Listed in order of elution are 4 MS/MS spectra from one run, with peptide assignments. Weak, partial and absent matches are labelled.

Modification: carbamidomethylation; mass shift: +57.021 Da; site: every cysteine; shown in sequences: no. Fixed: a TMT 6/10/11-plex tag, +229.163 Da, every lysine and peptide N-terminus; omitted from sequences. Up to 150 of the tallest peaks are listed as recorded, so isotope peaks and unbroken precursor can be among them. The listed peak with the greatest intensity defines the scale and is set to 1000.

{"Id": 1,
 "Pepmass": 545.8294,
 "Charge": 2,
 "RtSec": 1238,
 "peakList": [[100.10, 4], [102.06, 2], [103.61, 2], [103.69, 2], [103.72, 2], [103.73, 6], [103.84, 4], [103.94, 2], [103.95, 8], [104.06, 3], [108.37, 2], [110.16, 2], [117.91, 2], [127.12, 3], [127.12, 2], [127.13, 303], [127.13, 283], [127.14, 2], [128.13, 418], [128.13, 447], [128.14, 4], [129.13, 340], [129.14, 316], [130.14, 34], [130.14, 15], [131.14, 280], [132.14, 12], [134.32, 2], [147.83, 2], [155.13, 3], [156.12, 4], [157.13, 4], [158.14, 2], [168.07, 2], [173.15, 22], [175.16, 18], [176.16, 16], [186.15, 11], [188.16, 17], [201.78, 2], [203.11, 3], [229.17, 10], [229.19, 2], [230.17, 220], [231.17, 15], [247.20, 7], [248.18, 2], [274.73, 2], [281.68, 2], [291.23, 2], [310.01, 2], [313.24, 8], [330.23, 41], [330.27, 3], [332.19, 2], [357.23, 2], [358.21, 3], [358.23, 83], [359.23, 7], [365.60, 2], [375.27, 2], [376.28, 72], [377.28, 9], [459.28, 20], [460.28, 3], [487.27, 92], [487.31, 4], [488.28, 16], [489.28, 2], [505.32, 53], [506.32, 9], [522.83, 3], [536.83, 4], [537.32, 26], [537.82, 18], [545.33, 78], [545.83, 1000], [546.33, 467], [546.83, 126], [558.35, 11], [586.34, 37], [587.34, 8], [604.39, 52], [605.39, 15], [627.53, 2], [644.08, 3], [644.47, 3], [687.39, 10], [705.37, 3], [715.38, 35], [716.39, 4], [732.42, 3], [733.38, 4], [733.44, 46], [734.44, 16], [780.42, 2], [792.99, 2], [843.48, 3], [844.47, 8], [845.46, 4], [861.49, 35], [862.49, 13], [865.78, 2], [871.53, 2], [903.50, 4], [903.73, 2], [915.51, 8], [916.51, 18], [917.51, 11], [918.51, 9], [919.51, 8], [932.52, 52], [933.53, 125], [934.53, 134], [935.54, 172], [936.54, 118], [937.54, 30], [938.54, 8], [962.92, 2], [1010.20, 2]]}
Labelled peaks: none made
Rank 1: not identified

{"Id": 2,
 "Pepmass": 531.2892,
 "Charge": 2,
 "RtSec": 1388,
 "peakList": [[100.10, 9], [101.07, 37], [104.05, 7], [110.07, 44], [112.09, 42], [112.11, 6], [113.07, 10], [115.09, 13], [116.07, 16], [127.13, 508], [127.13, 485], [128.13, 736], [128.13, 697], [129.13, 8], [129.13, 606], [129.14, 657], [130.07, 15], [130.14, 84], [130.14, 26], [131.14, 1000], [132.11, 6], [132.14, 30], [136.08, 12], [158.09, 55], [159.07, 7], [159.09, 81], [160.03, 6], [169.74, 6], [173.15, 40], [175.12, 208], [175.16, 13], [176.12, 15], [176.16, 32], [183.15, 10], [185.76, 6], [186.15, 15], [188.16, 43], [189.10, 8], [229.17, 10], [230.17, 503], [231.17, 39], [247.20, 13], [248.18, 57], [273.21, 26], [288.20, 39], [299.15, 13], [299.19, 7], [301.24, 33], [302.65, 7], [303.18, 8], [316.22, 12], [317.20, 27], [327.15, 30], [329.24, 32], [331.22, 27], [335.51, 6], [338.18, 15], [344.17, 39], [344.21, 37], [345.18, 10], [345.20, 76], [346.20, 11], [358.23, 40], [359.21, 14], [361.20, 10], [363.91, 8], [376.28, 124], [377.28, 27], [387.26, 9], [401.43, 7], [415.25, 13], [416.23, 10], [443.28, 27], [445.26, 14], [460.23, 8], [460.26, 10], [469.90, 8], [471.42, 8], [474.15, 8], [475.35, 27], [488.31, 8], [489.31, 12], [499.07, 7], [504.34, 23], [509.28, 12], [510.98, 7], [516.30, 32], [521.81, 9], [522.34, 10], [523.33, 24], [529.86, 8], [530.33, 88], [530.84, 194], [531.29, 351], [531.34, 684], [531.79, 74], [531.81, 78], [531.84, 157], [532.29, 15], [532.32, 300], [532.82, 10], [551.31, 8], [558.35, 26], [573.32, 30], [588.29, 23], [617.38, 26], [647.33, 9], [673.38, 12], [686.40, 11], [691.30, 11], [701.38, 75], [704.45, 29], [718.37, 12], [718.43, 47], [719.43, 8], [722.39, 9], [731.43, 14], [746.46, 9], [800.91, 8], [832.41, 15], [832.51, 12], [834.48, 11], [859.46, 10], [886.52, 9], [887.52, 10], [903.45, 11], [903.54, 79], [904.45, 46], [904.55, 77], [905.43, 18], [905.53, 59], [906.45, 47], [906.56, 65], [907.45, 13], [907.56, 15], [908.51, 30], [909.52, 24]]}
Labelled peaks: y1 +R (175.12), y2 +W (361.20), y5 +TGQ (647.33), y6 +A (718.37), b1 +N (344.21), b2 +A (415.25), b3 +T (516.30), b4 +G (573.32), b5 +Q (701.38), y1-NH3 (158.09), y2-NH3 (344.17), a1 (316.22), a2 (387.26), a3 (488.31), a5 (673.38), precursor++ (531.29), Imm-Q (101.07), Imm-R-NH3 (112.09), Imm-W (159.09), whole tag (230.17), tag reporter (127.13), tag reporter (127.13), tag reporter (128.13), tag reporter (128.13), tag reporter (129.13), tag reporter (129.13), tag reporter (129.14), tag reporter (130.14), tag reporter (130.14), tag reporter (131.14), tag reporter M+1 (132.14), y1 M+1 (176.12), whole tag M+1 (231.17), y2-NH3 M+1 (345.18), precursor++ M+1 (531.79), precursor++ M+2 (532.29)
Rank 1: NATGQWR
Reliability: 65%
Alternative assignments: none close

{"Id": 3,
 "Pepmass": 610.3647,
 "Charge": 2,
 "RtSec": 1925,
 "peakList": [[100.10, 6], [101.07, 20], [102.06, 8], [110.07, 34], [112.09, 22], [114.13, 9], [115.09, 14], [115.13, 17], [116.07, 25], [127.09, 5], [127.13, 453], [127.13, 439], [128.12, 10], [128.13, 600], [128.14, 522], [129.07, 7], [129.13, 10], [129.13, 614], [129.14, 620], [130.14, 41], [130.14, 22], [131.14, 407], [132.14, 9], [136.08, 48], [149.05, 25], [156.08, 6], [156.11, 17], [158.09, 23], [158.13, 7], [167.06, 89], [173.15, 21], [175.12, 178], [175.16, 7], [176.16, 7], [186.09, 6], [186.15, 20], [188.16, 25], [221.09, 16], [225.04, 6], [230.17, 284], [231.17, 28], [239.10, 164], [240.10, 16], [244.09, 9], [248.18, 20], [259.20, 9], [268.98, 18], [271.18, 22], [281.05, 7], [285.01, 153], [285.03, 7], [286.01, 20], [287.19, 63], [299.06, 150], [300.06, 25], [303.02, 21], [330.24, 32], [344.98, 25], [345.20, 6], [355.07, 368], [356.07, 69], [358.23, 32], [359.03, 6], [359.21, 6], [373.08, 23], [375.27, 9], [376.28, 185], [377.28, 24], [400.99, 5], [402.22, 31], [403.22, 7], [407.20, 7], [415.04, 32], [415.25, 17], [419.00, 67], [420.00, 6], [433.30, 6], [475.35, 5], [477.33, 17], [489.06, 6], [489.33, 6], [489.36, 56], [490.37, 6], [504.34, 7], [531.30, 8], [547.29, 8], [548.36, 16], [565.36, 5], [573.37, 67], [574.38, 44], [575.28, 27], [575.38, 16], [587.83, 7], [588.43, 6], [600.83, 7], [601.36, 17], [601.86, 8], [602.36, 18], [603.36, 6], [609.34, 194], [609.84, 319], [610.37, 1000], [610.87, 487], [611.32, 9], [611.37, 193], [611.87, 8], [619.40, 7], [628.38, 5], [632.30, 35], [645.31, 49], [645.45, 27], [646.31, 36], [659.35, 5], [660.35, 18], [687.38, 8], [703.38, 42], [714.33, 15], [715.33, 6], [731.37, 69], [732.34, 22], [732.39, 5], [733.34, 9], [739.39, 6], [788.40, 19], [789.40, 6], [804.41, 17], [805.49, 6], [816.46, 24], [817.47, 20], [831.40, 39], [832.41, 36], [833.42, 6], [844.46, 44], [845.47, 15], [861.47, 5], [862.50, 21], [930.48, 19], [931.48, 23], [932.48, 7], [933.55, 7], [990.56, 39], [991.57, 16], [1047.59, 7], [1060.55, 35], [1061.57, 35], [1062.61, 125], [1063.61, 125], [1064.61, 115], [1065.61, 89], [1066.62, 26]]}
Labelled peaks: y1 +K (376.28), y2 +L (489.36), y3 +V (588.43), y5 +GC (805.49), y6 +Q (933.55), b1 +G (287.19), b2 +Q (415.25), b4 +GC (632.30), b5 +V (731.37), b6 +L (844.46), a1 (259.20), a5 (703.38), precursor-H2O++ (601.36), precursor++ (610.37), Imm-Q (101.07), whole tag (230.17), tag reporter (127.13), tag reporter (127.13), tag reporter (128.12), tag reporter (128.13), tag reporter (128.14), tag reporter (129.13), tag reporter (129.13), tag reporter (129.14), tag reporter (130.14), tag reporter (130.14), tag reporter (131.14), tag reporter M+1 (132.14), whole tag M+1 (231.17), y1 M+1 (377.28), y2 M+1 (490.37), precursor-H2O++ M+1 (601.86), precursor++ M+1 (610.87), precursor++ M+2 (611.37), precursor++ M+3 (611.87), b6 M+1 (845.47)
Rank 1: GQGCVLK
Reliability: 50%
Alternative assignments: GQCGVLK - 10%
Likely interfering peptide: GDQDSVVLR (2+), giving y1 (175.12), b2 (402.22), y5 (573.37), b4 (645.31), b5 (732.34), y7 (816.46), b6 (831.40), b7 (930.48), y8 (931.48)

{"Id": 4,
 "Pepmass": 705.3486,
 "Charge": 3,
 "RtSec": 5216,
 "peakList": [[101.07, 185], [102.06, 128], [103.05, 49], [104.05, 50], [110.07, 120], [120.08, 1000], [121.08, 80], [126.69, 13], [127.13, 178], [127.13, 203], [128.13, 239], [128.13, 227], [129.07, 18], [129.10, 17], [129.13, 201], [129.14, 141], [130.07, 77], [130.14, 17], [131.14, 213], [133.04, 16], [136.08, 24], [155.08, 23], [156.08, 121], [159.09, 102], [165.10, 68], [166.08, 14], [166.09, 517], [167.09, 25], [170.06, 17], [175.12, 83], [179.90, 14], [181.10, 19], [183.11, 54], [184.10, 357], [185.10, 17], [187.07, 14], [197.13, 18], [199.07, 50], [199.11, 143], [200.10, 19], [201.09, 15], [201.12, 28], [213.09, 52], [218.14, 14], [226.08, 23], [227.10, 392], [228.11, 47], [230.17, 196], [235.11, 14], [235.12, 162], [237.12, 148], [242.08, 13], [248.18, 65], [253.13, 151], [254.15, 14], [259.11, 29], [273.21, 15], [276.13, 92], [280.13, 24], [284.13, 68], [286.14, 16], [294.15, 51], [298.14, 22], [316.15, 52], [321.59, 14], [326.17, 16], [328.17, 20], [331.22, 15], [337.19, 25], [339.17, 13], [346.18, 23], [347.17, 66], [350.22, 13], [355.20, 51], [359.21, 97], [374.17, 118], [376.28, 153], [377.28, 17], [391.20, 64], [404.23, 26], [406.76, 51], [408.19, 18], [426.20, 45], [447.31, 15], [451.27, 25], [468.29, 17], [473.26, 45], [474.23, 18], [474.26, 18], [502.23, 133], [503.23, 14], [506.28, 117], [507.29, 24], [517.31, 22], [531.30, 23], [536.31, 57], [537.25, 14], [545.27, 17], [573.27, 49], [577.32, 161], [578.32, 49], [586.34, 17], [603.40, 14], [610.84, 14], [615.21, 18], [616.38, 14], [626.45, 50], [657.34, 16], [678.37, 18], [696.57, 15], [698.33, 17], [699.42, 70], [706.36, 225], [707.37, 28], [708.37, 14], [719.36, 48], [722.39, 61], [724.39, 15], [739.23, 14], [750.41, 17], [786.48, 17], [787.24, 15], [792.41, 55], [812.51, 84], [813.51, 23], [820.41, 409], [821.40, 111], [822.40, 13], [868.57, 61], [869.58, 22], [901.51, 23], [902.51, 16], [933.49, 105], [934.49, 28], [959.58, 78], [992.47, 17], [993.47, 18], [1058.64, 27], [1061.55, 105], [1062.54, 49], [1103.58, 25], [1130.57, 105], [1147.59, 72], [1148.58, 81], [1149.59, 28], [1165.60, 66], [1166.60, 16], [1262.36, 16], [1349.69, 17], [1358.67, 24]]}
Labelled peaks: none made
Rank 1: unassigned

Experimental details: Species: Oreochromis niloticus niloticus. Experimental condition: fraction: 5. The digesting enzyme was trypsin. Instrument: Q Exactive, HCD.